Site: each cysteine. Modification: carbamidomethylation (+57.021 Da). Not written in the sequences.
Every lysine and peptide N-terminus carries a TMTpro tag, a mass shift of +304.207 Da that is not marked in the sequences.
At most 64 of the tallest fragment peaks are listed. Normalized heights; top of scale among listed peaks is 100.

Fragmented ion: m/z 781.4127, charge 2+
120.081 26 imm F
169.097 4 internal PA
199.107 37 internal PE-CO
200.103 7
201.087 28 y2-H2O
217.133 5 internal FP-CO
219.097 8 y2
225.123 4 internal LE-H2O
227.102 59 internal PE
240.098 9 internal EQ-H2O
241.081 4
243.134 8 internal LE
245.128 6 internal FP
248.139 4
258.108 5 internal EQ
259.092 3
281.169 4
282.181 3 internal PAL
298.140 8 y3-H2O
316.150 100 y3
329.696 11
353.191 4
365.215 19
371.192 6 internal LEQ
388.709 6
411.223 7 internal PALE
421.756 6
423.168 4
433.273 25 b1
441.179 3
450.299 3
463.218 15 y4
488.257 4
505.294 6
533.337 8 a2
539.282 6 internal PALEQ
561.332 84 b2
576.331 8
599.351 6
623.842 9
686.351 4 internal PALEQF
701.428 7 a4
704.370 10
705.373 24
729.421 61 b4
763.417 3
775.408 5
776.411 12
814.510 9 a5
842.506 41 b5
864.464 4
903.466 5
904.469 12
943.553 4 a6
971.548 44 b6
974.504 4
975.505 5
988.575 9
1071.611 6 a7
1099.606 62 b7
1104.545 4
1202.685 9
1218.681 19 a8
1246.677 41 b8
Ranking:
  QQPALEQFPEA | 99%
Modified residues: only the fixed ones
Molecular formula: C64[13C]7H109N15[15N]2O22
Intensity explained: 78%
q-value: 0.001
Precursor neutral mass: 1560.811 Da
Specificity: one end was not made by the enzyme
Order not shown by the fragments: P3-A4, E10-A11

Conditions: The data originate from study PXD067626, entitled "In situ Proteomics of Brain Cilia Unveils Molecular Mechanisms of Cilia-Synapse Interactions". Organism: Mus musculus. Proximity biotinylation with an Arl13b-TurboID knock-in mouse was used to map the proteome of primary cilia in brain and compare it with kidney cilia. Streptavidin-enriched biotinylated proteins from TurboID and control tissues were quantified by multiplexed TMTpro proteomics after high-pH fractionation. Sample conditions: extract: streptavidin-enriched biotinylated proteins; fraction: fraction 2. The digest was prepared with trypsin. Fragmentation by HCD.